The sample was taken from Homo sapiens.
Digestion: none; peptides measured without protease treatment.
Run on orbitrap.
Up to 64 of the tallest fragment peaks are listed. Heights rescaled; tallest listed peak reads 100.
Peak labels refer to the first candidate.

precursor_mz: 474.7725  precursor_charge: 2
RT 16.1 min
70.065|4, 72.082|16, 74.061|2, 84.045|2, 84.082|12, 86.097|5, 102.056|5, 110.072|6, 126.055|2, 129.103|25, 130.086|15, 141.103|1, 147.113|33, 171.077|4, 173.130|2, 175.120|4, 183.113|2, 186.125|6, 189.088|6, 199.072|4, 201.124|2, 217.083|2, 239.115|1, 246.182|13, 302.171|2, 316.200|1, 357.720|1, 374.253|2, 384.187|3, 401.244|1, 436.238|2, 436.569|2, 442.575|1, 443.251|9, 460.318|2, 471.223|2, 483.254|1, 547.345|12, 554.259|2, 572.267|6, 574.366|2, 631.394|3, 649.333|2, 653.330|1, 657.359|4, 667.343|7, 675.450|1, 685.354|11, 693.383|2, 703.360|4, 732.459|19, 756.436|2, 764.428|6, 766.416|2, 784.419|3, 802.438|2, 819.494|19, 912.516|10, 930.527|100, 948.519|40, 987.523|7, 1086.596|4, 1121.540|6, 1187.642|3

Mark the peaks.
ion	m/z
y1	147.113
y2	246.182
y4	460.318
y5	547.345
y6	675.450
y7	732.459
y8	819.494
b2	217.083
b7	703.360
b8	802.438
y1-H2O	129.103
y1-NH3	130.086
y8-H2O²⁺	401.244
b2-H2O	199.072
b4-H2O	384.187
b5-H2O	471.223
b6-H2O	572.267
b7-H2O	685.354
b8-H2O	784.419
a1	102.056
a2	189.088
int STI	302.171
imm(V)	72.082
imm(T)	74.061
imm(E-H2O)	84.045
imm(K-NH3)	84.082
imm(L/I)	86.097

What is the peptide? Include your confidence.
ESGKSTIVK - confident

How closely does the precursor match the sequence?
That is an error of +1.8 ppm, since the calculated m/z is 474.7717.

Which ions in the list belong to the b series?
b2, b7 and b8.

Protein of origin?
Guanine nucleotide-binding protein G(s) subunit alpha isoforms short (GNAS, P63092), residues 50 to 58 (not unique: other genes encoding it, 8).